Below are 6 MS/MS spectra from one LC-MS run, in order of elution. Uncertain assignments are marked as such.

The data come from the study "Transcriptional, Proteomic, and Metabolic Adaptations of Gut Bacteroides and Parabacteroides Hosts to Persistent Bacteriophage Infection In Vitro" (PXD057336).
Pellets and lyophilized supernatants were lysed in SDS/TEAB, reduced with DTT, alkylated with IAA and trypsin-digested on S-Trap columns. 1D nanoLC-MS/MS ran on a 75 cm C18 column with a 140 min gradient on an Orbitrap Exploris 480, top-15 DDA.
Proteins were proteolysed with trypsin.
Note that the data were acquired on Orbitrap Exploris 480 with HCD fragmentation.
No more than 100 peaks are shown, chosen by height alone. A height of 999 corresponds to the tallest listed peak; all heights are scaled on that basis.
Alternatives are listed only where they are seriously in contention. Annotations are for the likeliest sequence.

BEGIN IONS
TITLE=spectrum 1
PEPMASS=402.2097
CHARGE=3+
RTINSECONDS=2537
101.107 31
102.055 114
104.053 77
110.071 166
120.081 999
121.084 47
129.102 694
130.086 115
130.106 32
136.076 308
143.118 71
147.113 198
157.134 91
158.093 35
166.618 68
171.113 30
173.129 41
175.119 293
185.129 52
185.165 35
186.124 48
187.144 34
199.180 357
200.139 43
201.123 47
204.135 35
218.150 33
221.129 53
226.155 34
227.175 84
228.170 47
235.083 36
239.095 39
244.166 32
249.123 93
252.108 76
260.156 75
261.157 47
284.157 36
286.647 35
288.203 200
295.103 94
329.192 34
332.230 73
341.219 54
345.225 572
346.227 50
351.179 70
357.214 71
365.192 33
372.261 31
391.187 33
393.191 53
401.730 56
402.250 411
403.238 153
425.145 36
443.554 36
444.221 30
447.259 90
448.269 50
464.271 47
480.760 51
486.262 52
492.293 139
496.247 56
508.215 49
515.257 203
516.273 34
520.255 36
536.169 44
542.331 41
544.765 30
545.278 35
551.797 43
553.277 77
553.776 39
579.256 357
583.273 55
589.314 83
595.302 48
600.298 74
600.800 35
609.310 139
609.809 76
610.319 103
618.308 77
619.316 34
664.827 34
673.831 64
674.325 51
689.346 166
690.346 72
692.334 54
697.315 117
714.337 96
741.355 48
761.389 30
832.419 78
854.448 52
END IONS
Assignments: 147.113 y1, 332.230 y3, 166.618 y3^2+, 447.259 y4, 741.355 y6, 854.448 y7, 553.277 y9^2+, 351.179 b3, 595.302 b5, 129.102 y1-H2O, 130.086 y1-NH3, 544.765 y9-NH3^2+, 186.124 a2, 101.107 imm K, 104.053 imm M, 110.071 imm H, 136.076 imm Y, 130.106 y1-H2O iso1, 553.776 y9^2+ iso1
Putative peptide: VNHLMYDGKK, probability 0.99
Explained intensity: 23% | Neutral mass: 1203.607 Da | Order not shown by the fragments: N2-H3, G8-K9

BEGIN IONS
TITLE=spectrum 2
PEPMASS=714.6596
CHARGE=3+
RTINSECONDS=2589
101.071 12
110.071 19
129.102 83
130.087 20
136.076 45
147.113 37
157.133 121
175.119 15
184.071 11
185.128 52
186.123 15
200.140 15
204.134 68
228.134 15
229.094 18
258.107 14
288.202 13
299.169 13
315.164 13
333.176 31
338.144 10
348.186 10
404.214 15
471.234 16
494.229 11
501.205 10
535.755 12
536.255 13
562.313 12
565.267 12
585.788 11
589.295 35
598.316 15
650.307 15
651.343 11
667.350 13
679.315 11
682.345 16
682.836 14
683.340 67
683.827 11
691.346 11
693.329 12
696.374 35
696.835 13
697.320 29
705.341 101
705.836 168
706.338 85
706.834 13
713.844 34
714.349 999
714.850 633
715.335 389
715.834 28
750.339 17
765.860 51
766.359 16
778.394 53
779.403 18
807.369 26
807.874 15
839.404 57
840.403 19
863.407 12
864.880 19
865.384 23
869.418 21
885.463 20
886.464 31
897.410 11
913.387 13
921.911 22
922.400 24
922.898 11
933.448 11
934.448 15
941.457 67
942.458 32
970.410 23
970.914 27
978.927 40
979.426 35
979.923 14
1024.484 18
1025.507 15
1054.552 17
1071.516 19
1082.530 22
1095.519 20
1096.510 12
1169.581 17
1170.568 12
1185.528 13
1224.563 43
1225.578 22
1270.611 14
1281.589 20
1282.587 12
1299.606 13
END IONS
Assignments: 147.113 y1, 333.176 y3, 562.313 y5, 778.394 y7, 941.457 y8, 471.234 y8^2+, 1054.552 y9, 1169.581 y10, 1270.611 y11, 693.329 y12^2+, 750.339 y13^2+, 807.369 y14^2+, 864.880 y15^2+, 921.911 y16^2+, 978.927 y17^2+, 185.128 b2, 299.169 b3, 129.102 y1-H2O, 130.087 y1-NH3, 315.164 y3-H2O, 913.387 y16-NH3^2+, 970.410 y17-NH3^2+, 157.133 a2, 136.076 imm Y, 779.403 y7 iso1, 807.874 y14^2+ iso1, 865.384 y15^2+ iso1, 942.458 y8 iso1, 970.914 y17-NH3^2+ iso1, 979.426 y17^2+ iso1, 979.923 y17^2+ iso2
Putative peptide: ALNNDNNDTDIYSETKGEK with an M+1 precursor, probability 0.98
Explained intensity: 21% | Neutral mass: 2140.957 Da (M+1 peak) | Order not shown by the fragments: A1-L2, S13-E14, T15-K16, G17-E18

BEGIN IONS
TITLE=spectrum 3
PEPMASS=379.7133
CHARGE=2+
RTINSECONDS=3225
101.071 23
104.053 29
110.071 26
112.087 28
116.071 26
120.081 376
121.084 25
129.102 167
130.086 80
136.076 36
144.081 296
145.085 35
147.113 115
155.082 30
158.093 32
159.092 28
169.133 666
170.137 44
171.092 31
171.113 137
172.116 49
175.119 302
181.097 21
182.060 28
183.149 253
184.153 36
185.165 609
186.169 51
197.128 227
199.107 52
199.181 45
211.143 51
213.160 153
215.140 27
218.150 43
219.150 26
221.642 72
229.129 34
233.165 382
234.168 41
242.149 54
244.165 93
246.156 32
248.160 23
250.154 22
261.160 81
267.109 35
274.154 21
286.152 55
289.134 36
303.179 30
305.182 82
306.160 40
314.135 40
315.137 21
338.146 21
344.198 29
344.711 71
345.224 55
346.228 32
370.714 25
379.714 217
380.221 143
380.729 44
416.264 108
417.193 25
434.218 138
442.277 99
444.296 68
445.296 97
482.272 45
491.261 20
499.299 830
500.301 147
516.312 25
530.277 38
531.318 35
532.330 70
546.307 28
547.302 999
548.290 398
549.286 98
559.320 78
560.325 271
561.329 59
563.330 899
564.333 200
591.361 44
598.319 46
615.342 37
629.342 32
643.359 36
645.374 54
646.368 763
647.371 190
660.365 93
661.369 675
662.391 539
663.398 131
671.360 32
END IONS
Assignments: 147.113 y1, 218.150 y2, 305.182 y3, 491.261 y4, 661.369 y6, 211.143 b2, 129.102 y1-H2O, 130.086 y1-NH3, 530.277 y5-H2O, 643.359 y6-H2O, 250.154 b3-H2O, 183.149 a2, 379.714 prec^2+, 159.092 imm W, 184.153 a2 iso1
Putative peptide: PLGWSAK, probability 0.90
Explained intensity: 14% | Neutral mass: 757.412 Da | Order not shown by the fragments: none

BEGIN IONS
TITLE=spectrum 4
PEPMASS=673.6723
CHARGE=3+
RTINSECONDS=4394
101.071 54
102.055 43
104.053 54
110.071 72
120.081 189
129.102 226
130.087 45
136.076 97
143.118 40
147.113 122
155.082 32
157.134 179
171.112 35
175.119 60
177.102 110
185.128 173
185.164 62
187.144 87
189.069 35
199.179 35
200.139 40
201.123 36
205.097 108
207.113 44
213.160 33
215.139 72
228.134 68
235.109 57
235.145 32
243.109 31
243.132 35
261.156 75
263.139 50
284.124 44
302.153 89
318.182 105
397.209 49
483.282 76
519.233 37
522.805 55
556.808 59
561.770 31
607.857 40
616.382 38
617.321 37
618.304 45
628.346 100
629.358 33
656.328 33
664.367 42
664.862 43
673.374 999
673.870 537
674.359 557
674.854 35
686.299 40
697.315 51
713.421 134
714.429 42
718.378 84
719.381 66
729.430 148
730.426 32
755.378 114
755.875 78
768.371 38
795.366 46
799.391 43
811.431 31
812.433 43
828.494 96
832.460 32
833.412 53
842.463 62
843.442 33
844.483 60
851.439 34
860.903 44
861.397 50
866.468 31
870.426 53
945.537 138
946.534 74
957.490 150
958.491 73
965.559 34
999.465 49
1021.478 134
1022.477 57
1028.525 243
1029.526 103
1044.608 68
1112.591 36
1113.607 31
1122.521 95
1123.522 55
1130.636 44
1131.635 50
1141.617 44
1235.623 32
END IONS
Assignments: 147.113 y1, 718.378 y6, 833.412 y7, 1021.478 y9, 1122.521 y10, 561.770 y10^2+, 1235.623 y11, 618.304 y11^2+, 860.903 y15^2+, 185.128 b2, 129.102 y1-H2O, 130.087 y1-NH3, 795.366 y14-NH3^2+, 157.134 a2, 101.071 imm Q, 102.055 imm E, 104.053 imm M, 110.071 imm H, 120.081 imm F, 719.381 y6 iso1, 861.397 y15^2+ iso1, 1022.477 y9 iso1, 1123.522 y10 iso1
Putative peptide: LALNQENLTGMDTHFSVK with an M+1 precursor, probability 0.98
Explained intensity: 23% | Neutral mass: 2017.995 Da (M+1 peak) | Order not shown by the fragments: L1-A2, N4-N7, G10-M11, T13-V17

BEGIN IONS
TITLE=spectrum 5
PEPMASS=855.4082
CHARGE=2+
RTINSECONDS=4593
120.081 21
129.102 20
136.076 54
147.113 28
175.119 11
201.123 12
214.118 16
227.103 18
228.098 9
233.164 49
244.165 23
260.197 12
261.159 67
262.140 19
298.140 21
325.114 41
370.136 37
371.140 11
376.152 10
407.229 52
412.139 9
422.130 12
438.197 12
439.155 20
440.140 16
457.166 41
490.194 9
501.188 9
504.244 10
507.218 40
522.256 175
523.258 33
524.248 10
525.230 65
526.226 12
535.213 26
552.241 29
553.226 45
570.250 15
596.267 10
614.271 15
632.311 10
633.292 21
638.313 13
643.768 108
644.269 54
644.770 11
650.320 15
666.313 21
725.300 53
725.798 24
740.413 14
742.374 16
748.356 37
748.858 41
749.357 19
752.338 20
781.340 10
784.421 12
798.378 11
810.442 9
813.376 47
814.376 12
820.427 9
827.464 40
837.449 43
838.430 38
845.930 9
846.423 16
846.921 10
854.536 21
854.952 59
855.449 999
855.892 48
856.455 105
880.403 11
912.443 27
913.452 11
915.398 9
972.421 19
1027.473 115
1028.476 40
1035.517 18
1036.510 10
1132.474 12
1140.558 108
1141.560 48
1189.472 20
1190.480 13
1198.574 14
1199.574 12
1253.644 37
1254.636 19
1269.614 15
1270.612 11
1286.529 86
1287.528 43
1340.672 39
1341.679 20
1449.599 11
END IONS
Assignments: 147.113 y1, 262.140 y2, 522.256 y4, 650.320 y5, 813.376 y6, 912.443 y7, 1027.473 y8, 1140.558 y9, 1253.644 y10, 1340.672 y11, 370.136 b4, 457.166 b5, 570.250 b6, 129.102 y1-H2O, 504.244 y4-H2O, 632.311 y5-H2O, 633.292 y5-NH3, 439.155 b5-H2O, 440.140 b5-NH3, 552.241 b6-H2O, 553.226 b6-NH3, 666.313 b7-NH3, 781.340 b8-NH3, 880.403 b9-NH3, 228.098 a3, 201.123 internal-SL, 376.152 internal-PYD, 136.076 imm Y, 371.140 b4 iso1, 523.258 y4 iso1, 814.376 y6 iso1, 913.452 y7 iso1, 1028.476 y8 iso1, 1141.560 y9 iso1, 1254.636 y10 iso1, 1341.679 y11 iso1
Putative peptide: SD[Dehydrated]ANSLIDVYQPYDK, probability 0.60; else S[Dehydrated]DANSLIDVYQPYDK, probability 0.30
Neutral mass: 1708.802 Da

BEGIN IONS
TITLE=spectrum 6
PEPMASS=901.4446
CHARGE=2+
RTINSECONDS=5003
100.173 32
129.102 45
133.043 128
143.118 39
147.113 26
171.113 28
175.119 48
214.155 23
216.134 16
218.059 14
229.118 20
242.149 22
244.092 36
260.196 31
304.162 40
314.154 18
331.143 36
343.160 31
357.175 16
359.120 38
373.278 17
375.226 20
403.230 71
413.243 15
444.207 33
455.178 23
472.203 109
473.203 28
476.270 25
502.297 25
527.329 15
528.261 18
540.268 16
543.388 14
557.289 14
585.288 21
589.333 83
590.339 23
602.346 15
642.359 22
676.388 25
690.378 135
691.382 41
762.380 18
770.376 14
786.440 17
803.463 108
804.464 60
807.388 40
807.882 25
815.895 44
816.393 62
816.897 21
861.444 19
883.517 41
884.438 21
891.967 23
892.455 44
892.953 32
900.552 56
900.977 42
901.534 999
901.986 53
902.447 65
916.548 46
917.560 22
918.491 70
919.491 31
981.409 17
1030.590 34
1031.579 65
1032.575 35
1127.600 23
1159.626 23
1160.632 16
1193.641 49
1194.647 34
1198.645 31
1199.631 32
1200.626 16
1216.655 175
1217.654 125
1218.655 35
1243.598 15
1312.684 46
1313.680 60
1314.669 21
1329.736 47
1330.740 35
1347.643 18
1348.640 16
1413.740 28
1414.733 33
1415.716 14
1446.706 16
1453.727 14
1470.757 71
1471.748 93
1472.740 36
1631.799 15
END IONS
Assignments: 175.119 y1, 304.162 y2, 403.230 y3, 502.297 y4, 589.333 y5, 690.378 y6, 803.463 y7, 916.548 y8, 1030.590 y9, 1127.600 y10, 1198.645 y11, 1313.680 y12, 1414.733 y13, 1471.748 y14, 816.393 y15^2+, 171.113 b2, 331.143 b3, 786.440 y7-NH3, 1453.727 y14-H2O, 807.388 y15-H2O^2+, 981.409 b10-H2O, 143.118 a2, 133.043 imm C(cam), 590.339 y5 iso1, 691.382 y6 iso1, 804.464 y7 iso1, 816.897 y15^2+ iso1, 1472.740 y14 iso1
Putative peptide: GIC[Carbamidomethyl]GTDAN[Ammonia-loss]NLLTSVVER, probability 0.35; else GLC[Carbamidomethyl]GTDAN[Ammonia-loss]NLLTSVVER, probability 0.35
Neutral mass: 1800.875 Da